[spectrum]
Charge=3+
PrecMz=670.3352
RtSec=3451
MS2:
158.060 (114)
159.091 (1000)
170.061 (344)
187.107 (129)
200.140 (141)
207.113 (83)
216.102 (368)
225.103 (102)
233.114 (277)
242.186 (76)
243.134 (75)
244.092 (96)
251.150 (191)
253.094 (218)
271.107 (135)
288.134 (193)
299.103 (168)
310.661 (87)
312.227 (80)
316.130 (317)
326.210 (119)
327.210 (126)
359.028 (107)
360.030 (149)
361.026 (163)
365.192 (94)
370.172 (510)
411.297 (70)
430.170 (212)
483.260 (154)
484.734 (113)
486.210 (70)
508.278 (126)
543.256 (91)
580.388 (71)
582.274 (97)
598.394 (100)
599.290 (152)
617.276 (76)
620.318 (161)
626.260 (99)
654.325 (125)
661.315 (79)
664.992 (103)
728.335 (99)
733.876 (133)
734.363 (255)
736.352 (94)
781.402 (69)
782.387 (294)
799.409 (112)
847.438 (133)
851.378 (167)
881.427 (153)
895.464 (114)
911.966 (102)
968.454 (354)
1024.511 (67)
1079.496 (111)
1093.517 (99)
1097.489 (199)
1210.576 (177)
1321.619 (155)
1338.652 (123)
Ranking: {"WENLKQLESFNHLHDV": 0.99}
Modified residues: none | Formula: C91H133N25O27 | Calculated monoisotopic mass: 2007.9803 Da | Share of listed intensity explained: 65% | Backbone bonds with an ion: 14 of 15 | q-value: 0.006 | Measured neutral mass: 2007.984 Da
Fragment matches:
m/z 159.091: Imm-W
m/z 233.114: y2
m/z 242.186: int LK
m/z 243.134: int LE
m/z 244.092: int EN
m/z 251.150: int HL
m/z 253.094: int HD
m/z 288.134: a2
m/z 310.661: y5^2
m/z 316.130: b2
m/z 365.192: int NHL
m/z 370.172: y3
m/z 430.170: b3
m/z 483.260: y4
m/z 484.734: y8^2
m/z 486.210: int SFNH
m/z 543.256: b4
m/z 620.318: y5
m/z 654.325: b5-NH3
m/z 661.315: y11-NH3^2
m/z 733.876: y12^2
m/z 734.363: y6
m/z 781.402: b6-H2O
m/z 782.387: b6-NH3
m/z 799.409: b6
m/z 847.438: y14^2
m/z 881.427: y7
m/z 895.464: b7-NH3
m/z 911.966: y15^2
m/z 968.454: y8
m/z 1024.511: b8-NH3
m/z 1079.496: y9-H2O
m/z 1097.489: y9
m/z 1210.576: y10
m/z 1321.619: y11-NH3
m/z 1338.652: y11

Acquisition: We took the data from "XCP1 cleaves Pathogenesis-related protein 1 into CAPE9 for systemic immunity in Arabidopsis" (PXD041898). The sample was obtained from Arabidopsis thaliana. Untargeted peptidome profiling of salicylic acid-treated Arabidopsis thaliana wild-type leaves to identify endogenous peptides, including the PR1-derived cytokine CAPE9. The proteins had been digested by trypsin. Instrument for these spectra: Q Exactive HF.